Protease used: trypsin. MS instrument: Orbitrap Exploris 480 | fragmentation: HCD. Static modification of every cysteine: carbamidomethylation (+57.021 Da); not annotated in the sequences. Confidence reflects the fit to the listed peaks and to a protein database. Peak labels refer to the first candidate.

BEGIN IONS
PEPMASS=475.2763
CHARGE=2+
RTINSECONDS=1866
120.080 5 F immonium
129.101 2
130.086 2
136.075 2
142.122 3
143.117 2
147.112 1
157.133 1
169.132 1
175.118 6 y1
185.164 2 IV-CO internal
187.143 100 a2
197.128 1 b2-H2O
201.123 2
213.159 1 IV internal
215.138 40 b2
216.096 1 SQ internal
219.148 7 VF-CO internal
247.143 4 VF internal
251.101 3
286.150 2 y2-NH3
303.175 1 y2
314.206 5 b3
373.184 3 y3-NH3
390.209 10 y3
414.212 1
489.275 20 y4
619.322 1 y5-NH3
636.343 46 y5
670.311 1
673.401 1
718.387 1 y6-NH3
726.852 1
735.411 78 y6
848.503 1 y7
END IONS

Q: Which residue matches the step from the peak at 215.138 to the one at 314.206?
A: The match is valine (V): gap 99.068, residue mass 99.068.

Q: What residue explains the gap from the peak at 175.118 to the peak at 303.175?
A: gap=128.057; residue=glutamine (Q); residue mass=128.059

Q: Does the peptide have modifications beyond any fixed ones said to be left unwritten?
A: No modifications to list.

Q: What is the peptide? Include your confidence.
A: TIVFVSQR
How sure: high
Alternative assignments: nothing close

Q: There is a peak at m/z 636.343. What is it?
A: You are looking at y5 at m/z 636.343, which corresponds to the last 5 residues (FVSQR), charge 1+.

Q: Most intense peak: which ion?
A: The ion observed at m/z 187.143 is a2. It represents the first 2 residues (TI), charge 1+, minus CO.

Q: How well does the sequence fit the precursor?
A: Error -1.3 ppm vs. calculated m/z 475.2769.